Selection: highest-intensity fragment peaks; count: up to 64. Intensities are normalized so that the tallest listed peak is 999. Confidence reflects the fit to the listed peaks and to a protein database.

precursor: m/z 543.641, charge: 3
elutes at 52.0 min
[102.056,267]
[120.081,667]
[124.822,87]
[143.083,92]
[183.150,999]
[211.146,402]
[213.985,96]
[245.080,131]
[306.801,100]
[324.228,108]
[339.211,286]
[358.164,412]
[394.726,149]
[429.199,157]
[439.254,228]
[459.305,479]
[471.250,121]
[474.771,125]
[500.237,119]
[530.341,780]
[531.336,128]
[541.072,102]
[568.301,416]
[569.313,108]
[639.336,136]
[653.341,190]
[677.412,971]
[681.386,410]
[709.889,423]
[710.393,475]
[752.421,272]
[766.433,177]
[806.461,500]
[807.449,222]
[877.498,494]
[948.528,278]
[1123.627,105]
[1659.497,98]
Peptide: PIIDELAAEFAGRVK
Est. probability: 0.99
Modifications: none | Cleavages seen: 11 of 14 | Protein: Thioredoxin (SAMN02745219_02270, A0A1M6ICE5) | Neutral mass: 1627.901 Da | Specificity: one end was not made by the enzyme
Explained peaks: {"102.056": "imm(E)", "120.081": "imm(F)", "143.083": "internal-AA", "183.150": "a2", "211.146": "b2", "245.080": "internal-DE", "324.228": "b3", "339.211": "y6^2", "358.164": "internal-IDE", "394.726": "y7-H2O^2", "429.199": "internal-DELA", "439.254": "b4", "459.305": "y4", "471.250": "internal-IIDE", "474.771": "y9^2", "530.341": "y5", "568.301": "b5", "653.341": "y12^2", "677.412": "y6", "681.386": "b6", "709.889": "y13^2", "710.393": "y13^2 isotope", "752.421": "b7", "766.433": "y14^2", "806.461": "y7", "877.498": "y8", "948.528": "y9"}

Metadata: The sample is from Desulfofundulus sp. TPOSR. The sample: strain: TPOSR (DSM 110707); genome: GCF_011393055.1; material: cells; treatment: lactate (20 mM) as electron donor; time: mid-exponential phase. enzyme=trypsin. Precursors were fragmented using HCD; instrument: Orbitrap Exploris 480.